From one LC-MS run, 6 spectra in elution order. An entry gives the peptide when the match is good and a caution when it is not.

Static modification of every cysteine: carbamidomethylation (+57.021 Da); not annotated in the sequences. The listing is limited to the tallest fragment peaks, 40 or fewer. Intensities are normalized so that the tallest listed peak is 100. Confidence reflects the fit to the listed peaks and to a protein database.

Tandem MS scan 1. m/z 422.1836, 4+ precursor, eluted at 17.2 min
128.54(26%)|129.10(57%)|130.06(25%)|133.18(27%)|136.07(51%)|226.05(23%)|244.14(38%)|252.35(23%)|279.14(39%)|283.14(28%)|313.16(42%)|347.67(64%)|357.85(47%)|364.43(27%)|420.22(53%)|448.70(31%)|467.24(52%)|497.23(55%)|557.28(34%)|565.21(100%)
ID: RSS[Phospho]PGAGPSDHHSASR (0.85) / RS[Phospho]SPGAGPSDHHSASR (0.15)
Positional isomers that this scan does not fully resolve.
Annotation (best match): 244.14 = b2; 279.14 = y5²⁺; 313.16 = b3-H3PO4; 347.67 = y6²⁺; 420.22 = y4; 448.70 = y8²⁺; 467.24 = b5-H3PO4; 497.23 = y9²⁺; 557.28 = y5; 565.21 = b5

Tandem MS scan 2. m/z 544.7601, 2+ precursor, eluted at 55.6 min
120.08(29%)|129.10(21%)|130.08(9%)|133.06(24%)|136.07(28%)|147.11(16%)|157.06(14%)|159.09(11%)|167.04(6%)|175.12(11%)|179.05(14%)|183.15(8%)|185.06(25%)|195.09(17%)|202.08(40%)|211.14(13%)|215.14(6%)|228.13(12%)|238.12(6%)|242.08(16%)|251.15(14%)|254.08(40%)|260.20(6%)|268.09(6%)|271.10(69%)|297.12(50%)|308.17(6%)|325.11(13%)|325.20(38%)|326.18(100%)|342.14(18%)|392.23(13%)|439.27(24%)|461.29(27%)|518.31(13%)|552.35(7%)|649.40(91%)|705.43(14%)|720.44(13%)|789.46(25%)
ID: SNS[Phospho]APLIHGL (0.99)
Annotation: 185.06 = b2-NH3; 195.09 = int. HG; 202.08 = b2; 211.14 = int. PL; 251.15 = int. IH; 271.10 = b3-H3PO4; 308.17 = y3-H2O; 325.20 = y6²⁺; 326.18 = y3; 342.14 = b4-H3PO4; 439.27 = y4; 461.29 = int. PLIH; 518.31 = int. PLIHG; 552.35 = y5; 649.40 = y6; 720.44 = y7; 789.46 = y8-H3PO4

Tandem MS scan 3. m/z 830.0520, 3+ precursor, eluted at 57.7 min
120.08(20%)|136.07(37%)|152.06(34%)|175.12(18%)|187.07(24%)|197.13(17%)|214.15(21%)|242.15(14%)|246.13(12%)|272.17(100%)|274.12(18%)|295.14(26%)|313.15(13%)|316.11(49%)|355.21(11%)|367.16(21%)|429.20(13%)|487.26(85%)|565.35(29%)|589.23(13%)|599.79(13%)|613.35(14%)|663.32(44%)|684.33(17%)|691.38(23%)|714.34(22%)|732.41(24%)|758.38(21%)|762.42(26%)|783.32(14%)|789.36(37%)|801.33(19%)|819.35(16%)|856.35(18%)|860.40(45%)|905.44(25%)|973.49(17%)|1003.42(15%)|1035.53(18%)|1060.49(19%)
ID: QLPPGDYSTTPGGTLFSTT[Phospho]PGGTR (0.55) / QLPPGDYSTTPGGTLFS[Phospho]TTPGGTR (0.20) / QLPPGDYSTTPGGTLFST[Phospho]TPGGTR (0.10)
Positional isomers that this scan does not fully resolve.
Annotation (best match): 120.08 = immonium F; 175.12 = y1; 214.15 = a2; 242.15 = b2; 313.15 = int. TPGG; 367.16 = int. PPGD; 487.26 = y5; 758.38 = y8-H3PO4; 856.35 = y8; 905.44 = y9-H3PO4; 1003.42 = y9; 1060.49 = b10

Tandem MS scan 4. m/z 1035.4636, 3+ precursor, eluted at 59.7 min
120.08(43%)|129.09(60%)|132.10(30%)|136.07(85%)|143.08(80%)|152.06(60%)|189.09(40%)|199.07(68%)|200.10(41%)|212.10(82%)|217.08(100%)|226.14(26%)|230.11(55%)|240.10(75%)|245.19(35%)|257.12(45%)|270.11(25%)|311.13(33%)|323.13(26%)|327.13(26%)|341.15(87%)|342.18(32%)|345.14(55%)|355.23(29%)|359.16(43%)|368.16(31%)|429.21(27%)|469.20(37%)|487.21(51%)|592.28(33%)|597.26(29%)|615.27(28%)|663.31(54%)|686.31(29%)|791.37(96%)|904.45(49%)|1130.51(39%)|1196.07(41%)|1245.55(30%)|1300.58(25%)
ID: AASEQQADTSGGDSPKDESKPPFSY[Phospho]AQLI (0.40) / AASEQQADTSGGDS[Phospho]PKDESKPPFSYAQLI (0.25) / AASEQQADTSGGDSPKDESKPPFS[Phospho]YAQLI (0.05) / AASEQQADTSGGDSPKDES[Phospho]KPPFSYAQLI (0.05)
Positional isomers that this scan does not fully resolve.
Annotation (best match): 120.08 = immonium F; 132.10 = y1; 143.08 = b2; 212.10 = b3-H2O; 230.11 = b3; 245.19 = y2; 327.13 = int. SEQ-H2O; 341.15 = b4-H2O; 342.18 = int. PPF; 345.14 = int. SEQ; 355.23 = y3-H2O; 359.16 = b4; 429.21 = int. PPFS; 469.20 = b5-H2O; 487.21 = b5; 597.26 = b6-H2O; 615.27 = b6; 686.31 = b7; 1245.55 = y23²⁺; 1300.58 = y24-H2O²⁺

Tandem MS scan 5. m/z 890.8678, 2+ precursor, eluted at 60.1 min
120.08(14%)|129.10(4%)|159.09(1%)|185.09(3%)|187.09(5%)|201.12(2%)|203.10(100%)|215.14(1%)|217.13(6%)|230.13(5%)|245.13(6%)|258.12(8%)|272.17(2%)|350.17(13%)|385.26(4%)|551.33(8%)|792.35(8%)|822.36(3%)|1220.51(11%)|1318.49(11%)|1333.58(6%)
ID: KTSFDQDS[Phospho]DVDIFPS (0.85)
Annotation: 120.08 = immonium F; 185.09 = y2-H2O; 203.10 = y2; 217.13 = int. FP-CO; 245.13 = int. FP; 350.17 = y3; 822.36 = b7; 1220.51 = b11-H3PO4; 1318.49 = b11; 1333.58 = b12-H3PO4

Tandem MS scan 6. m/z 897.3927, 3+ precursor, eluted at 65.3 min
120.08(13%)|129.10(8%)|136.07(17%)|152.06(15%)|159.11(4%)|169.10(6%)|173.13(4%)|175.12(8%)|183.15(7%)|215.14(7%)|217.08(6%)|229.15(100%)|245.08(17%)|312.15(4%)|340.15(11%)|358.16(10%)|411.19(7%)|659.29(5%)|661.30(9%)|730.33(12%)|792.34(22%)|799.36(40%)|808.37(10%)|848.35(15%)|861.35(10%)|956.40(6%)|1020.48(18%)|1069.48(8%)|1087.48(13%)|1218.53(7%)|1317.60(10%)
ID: EDLAYMNHIMVSVS[Phospho]PPEEHAMPI (0.70) / EDLAYMNHIMVS[Phospho]VSPPEEHAMPI (0.20)
Positional isomers that this scan does not fully resolve.
Annotation (best match): 217.08 = a2; 229.15 = y2; 245.08 = b2; 340.15 = b3-H2O; 358.16 = b3; 411.19 = b4-H2O; 659.29 = b11²⁺; 661.30 = int. PPEEHA; 808.37 = y7-H2O; 956.40 = b8-H2O; 1020.48 = y9; 1069.48 = b9-H2O; 1087.48 = b9; 1218.53 = b10; 1317.60 = b11

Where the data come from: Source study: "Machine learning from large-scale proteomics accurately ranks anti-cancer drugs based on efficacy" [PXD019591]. Sampled organism(s): Homo sapiens. The sample: material: cancer cell line. The peptides come from proteins digested with trypsin. Acquisition was done on Q Exactive Plus.